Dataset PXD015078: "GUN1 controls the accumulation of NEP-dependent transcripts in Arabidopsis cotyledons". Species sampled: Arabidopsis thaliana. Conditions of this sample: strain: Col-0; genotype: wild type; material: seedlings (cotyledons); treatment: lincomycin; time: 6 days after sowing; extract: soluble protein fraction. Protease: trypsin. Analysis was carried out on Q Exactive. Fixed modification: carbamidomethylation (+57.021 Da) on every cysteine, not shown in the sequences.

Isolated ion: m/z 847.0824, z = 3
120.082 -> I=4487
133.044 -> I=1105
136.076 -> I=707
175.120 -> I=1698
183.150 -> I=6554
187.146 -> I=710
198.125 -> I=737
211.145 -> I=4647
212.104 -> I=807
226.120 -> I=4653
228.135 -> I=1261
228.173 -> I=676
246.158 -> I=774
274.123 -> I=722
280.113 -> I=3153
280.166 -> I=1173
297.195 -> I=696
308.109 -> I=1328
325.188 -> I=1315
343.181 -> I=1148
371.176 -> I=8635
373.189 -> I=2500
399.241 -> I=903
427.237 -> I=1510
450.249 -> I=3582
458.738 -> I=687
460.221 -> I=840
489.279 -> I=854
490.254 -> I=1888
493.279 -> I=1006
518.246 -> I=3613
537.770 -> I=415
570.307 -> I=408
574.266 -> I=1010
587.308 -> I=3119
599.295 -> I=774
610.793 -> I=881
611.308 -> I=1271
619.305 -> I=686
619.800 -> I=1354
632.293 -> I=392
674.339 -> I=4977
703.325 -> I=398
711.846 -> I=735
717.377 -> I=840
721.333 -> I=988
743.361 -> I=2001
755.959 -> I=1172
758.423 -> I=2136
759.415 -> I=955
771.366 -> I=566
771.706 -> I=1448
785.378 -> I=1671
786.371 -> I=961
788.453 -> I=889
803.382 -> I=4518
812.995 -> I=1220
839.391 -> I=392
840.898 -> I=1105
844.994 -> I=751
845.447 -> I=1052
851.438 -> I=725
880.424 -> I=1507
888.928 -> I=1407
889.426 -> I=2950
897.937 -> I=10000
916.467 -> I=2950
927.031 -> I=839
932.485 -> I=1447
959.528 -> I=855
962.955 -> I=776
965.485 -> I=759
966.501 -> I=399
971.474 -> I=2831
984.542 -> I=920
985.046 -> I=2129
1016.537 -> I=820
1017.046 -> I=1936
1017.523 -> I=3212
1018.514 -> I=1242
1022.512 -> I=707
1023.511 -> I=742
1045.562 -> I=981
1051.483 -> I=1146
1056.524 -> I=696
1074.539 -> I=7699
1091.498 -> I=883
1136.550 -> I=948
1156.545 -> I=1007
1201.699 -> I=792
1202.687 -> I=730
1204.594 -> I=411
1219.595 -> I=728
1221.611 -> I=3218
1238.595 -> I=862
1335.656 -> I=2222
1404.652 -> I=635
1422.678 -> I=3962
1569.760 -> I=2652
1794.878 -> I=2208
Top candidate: GGIPLCFPQFSNFGTLESHGFAR, very strong, 99%
Formula: C116H167N31O32S
Theoretical neutral mass: 2538.2114 Da
Precursor mass error: +5.5 ppm
Matched intensity: 72%
Cleavages seen: 18 of 22
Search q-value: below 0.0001
Source protein: glucose-6-phosphate 1-epimerase (At5g57330, A0A178UC08)
Protein positions: 67-89
Observed mass: 2538.225 Da
Peak annotations: 897.937 is y16++; 371.176 is PLC internal; 1074.539 is y10+; 183.150 is IP-CO internal; 674.339 is y6+; 226.120 is PQ internal; 211.145 is IP internal; 803.382 is y7+; 120.082 is imm(F); 1422.678 is y13+; 518.246 is PLCF internal; 450.249 is y4+; 1221.611 is y11+; 1017.523 is y9+; 280.113 is CF-CO internal; 587.308 is y5+; 889.426 is y16-NH3++; 916.467 is y8+; 971.474 is y17++; 1569.760 is y14+; 373.189 is FPQ internal; 1335.656 is y12+; 1794.878 is y16+; 743.361 is PLCFPQ internal; 175.120 is y1+; 785.378 is y14++; 888.928 is y16-H2O++; 308.109 is CF internal; 325.188 is b4+; 611.308 is y11++; 228.135 is b3+; 1051.483 is y18++; 133.044 is imm(C(cam)); 840.898 is y15-NH3++; 574.266 is PQFSN internal; 1156.545 is y20++; 721.333 is PQFSNF internal; 786.371 is y7-NH3+; 460.221 is PQFS internal; 962.955 is y17-NH3++; 246.158 is y2+; 198.125 is PQ-CO internal; 711.846 is y13++; 274.123 is LC internal; 297.195 is a4+; 1056.524 is y10-H2O+; 458.738 is y8++; 1404.652 is y13-H2O+; 537.770 is y10++; 1204.594 is b11+; 703.325 is y13-NH3++